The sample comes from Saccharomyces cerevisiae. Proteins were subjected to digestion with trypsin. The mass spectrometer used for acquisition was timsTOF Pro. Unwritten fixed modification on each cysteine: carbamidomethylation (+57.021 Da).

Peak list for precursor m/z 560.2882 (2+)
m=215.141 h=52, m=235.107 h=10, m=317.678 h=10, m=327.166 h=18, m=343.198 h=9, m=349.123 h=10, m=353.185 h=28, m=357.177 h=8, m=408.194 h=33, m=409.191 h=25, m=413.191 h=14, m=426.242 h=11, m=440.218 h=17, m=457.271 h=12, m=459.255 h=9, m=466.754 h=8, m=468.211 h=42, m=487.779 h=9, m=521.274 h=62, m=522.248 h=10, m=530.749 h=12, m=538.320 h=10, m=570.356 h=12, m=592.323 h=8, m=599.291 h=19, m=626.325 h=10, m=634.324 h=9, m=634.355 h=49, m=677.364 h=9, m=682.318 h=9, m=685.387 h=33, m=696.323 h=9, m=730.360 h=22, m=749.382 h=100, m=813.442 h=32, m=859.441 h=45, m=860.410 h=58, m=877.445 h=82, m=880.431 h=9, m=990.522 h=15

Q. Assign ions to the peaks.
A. a2 (215.141); y5++ (317.678); a3 (343.198); b3-H2O (353.185); int IQD (357.177); y3 (408.194); y4-CH4SO (457.271); b4-H2O (468.211); y4 (521.274); y5-CH4SO (570.356); b5 (599.291); y5 (634.355); y6-CH4SO (685.387); y6 (749.382); y7-CH4SO (813.442); y7-H2O (859.441); y7-NH3 (860.410); y7 (877.445); y8 (990.522)

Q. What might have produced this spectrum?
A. EIQDLLM(+15.99)NK
Estimated confidence: almost certain

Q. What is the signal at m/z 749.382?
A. Ion y6 is the peak at m/z 749.382: the last 6 residues (DLLMNK), charge 1+.

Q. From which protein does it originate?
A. Protein transport protein DSL1 (DSL1, P53847), residues 332 to 340.

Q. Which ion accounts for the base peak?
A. The peak at m/z 749.382 comes from y6, that is, the last 6 residues (DLLMNK), charge 1+.

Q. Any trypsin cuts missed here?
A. The peptide contains none.